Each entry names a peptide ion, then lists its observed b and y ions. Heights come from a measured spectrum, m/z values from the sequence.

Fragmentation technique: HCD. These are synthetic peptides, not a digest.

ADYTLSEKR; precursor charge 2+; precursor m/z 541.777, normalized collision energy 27
175.12 -> 900 "y1"
187.07 -> 1100 "b2"
303.21 -> 2400 "y2"
316.69 -> 300 "y5++"
350.13 -> 1300 "b3"
367.21 -> 1500 "y6++"
432.26 -> 800 "y3"
448.75 -> 9999 "y7++"
451.18 -> 1600 "b4"
506.26 -> 3000 "y8++"
519.29 -> 5800 "y4"
564.27 -> 400 "b5"
632.37 -> 5097 "y5"
651.30 -> 100 "b6"
733.42 -> 5097 "y6"
780.34 -> 200 "b7"
896.48 -> 1899 "y7"
1011.51 -> 300 "y8"

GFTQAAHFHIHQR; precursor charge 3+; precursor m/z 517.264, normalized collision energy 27
175.12 -> 100 "y1"
205.10 -> 1400 "b2"
277.16 -> 200 "y4++"
303.18 -> 200 "y2"
306.14 -> 500 "b3"
345.69 -> 300 "y5++"
419.23 -> 400 "y6++"
440.24 -> 800 "y3"
487.76 -> 1000 "y7++"
499.24 -> 200 "b9++"
523.28 -> 1999 "y8++"
553.32 -> 700 "y4"
558.79 -> 5297 "y9++"
622.82 -> 2600 "y10++"
673.35 -> 9999 "y11++"
690.38 -> 700 "y5"
837.45 -> 500 "y6"
974.51 -> 200 "y7"

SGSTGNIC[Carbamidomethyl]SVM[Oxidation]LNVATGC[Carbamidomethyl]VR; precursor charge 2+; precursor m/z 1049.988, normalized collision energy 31
145.06 -> 471 "b2"
175.12 -> 2824 "y1"
232.09 -> 471 "b3"
274.19 -> 941 "y2"
434.22 -> 1059 "y3"
491.24 -> 4470 "y4"
504.20 -> 1765 "b6"
592.29 -> 5649 "y5"
617.29 -> 3647 "b7"
663.32 -> 9999 "y6"
762.39 -> 3764 "y7"
777.32 -> 471 "b8"
876.44 -> 7294 "y8"
963.42 -> 471 "b10"
989.52 -> 4707 "y9"
1110.46 -> 471 "b11"
1136.56 -> 5292 "y10"
1235.62 -> 1999 "y11"
1322.66 -> 4235 "y12"
1482.69 -> 7411 "y13"
1595.77 -> 1412 "y14"

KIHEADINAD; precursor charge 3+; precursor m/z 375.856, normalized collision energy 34
134.04 -> 9398 "y1"
205.08 -> 1899 "y2"
242.19 -> 200 "b2"
254.65 -> 200 "b4++"
290.17 -> 600 "b5++"
347.68 -> 9999 "b6++"
379.25 -> 800 "b3"
404.22 -> 2199 "b7++"
508.29 -> 400 "b4"
579.32 -> 500 "b5"
694.35 -> 3999 "b6"
807.44 -> 900 "b7"
921.48 -> 200 "b8"

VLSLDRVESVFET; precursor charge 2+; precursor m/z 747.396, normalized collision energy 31
120.07 -> 1899 "y1"
213.16 -> 3200 "b2"
300.19 -> 700 "b3"
396.18 -> 1300 "y3"
500.28 -> 1100 "b9++"
549.81 -> 400 "b10++"
623.35 -> 200 "b11++"
684.40 -> 900 "b6"
783.47 -> 800 "b7"
912.51 -> 2600 "b8"
966.49 -> 400 "y8"
999.55 -> 4199 "b9"
1098.62 -> 9999 "b10"
1194.60 -> 400 "y10"
1245.68 -> 5200 "b11"
1281.63 -> 2900 "y11"
1374.73 -> 900 "b12"

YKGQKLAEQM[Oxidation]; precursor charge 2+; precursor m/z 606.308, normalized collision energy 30
166.05 -> 4794 "y1"
292.17 -> 4931 "b2"
294.11 -> 2054 "y2"
477.25 -> 822 "b4"
494.19 -> 1096 "y4"
523.79 -> 959 "b9++"
524.78 -> 3288 "y9++"
605.34 -> 822 "b5"
607.28 -> 1506 "y5"
735.37 -> 1369 "y6"
789.46 -> 1781 "b7"
863.43 -> 822 "y7"
918.50 -> 3288 "b8"
920.45 -> 9999 "y8"
1046.56 -> 2602 "b9"

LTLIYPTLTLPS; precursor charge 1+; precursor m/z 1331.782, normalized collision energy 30
203.10 -> 1800 "y2"
215.14 -> 3601 "b2"
316.19 -> 800 "y3"
328.22 -> 9999 "b3"
441.31 -> 6899 "b4"
604.37 -> 3601 "b5"
701.42 -> 900 "b6"
728.42 -> 1400 "y7"
802.47 -> 1700 "b7"
891.48 -> 700 "y8"
915.55 -> 800 "b8"
1016.60 -> 900 "b9"
1129.69 -> 100 "b10"

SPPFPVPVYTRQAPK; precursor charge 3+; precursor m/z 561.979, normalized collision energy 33
147.11 -> 200 "y1"
185.09 -> 3100 "b2"
244.17 -> 1300 "y2"
282.14 -> 900 "b3"
315.20 -> 100 "y3"
429.21 -> 400 "b4"
432.24 -> 200 "y7++"
530.30 -> 9999 "y9++"
579.84 -> 600 "y10++"
599.36 -> 100 "y5"
625.33 -> 200 "b6"
628.36 -> 5497 "y11++"
700.41 -> 300 "y6"
701.90 -> 1300 "y12++"
750.42 -> 2199 "y13++"
863.47 -> 800 "y7"
962.54 -> 300 "y8"
1059.59 -> 5297 "y9"
1158.66 -> 300 "y10"
1255.72 -> 1400 "y11"

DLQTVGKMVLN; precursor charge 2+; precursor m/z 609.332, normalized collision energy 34
133.06 -> 5800 "y1"
229.12 -> 9999 "b2"
246.14 -> 4399 "y2"
345.21 -> 200 "y3"
357.18 -> 3401 "b3"
371.71 -> 600 "b7++"
458.22 -> 2800 "b4"
476.25 -> 400 "y4"
486.76 -> 1200 "b9++"
557.29 -> 1200 "b5"
604.35 -> 400 "y5"
614.31 -> 600 "b6"
661.37 -> 3200 "y6"
742.41 -> 800 "b7"
760.44 -> 1200 "y7"
861.49 -> 1600 "y8"
873.45 -> 3000 "b8"
972.52 -> 2800 "b9"
989.54 -> 200 "y9"
1085.60 -> 200 "b10"

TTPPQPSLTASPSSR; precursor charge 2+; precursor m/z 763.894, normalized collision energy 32
446.24 -> 200 "y4"
501.76 -> 100 "y10++"
533.27 -> 100 "y5"
604.30 -> 100 "y6"
614.32 -> 400 "y12++"
662.85 -> 9999 "y13++"
705.35 -> 300 "y7"
905.47 -> 200 "y9"
1002.52 -> 2099 "y10"
1130.58 -> 200 "y11"
1227.63 -> 700 "y12"
1324.69 -> 200 "y13"

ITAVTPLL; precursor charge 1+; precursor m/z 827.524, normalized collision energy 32
215.14 -> 1400 "b2"
245.19 -> 1700 "y2"
286.18 -> 1600 "b3"
342.24 -> 9999 "y3"
385.24 -> 1500 "b4"
443.29 -> 4499 "y4"
486.29 -> 2199 "b5"
583.34 -> 400 "b6"
696.43 -> 300 "b7"

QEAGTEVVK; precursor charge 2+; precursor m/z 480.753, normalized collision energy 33
147.11 -> 9999 "y1"
246.18 -> 5097 "y2"
258.11 -> 1800 "b2"
329.15 -> 700 "b3"
345.25 -> 1899 "y3"
474.29 -> 1999 "y4"
575.34 -> 2099 "y5"
632.36 -> 8798 "y6"
703.40 -> 9701 "y7"
832.44 -> 1500 "y8"

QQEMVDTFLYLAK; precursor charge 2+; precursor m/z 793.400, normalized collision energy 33
147.11 -> 4047 "y1"
218.15 -> 6664 "y2"
257.12 -> 3571 "b2"
331.23 -> 6191 "y3"
386.17 -> 1666 "b3"
494.30 -> 6664 "y4"
517.21 -> 476 "b4"
607.38 -> 2856 "y5"
754.45 -> 1904 "y6"
855.50 -> 3571 "y7"
970.52 -> 9999 "y8"
1069.59 -> 5952 "y9"
1200.63 -> 2856 "y10"
1329.68 -> 3095 "y11"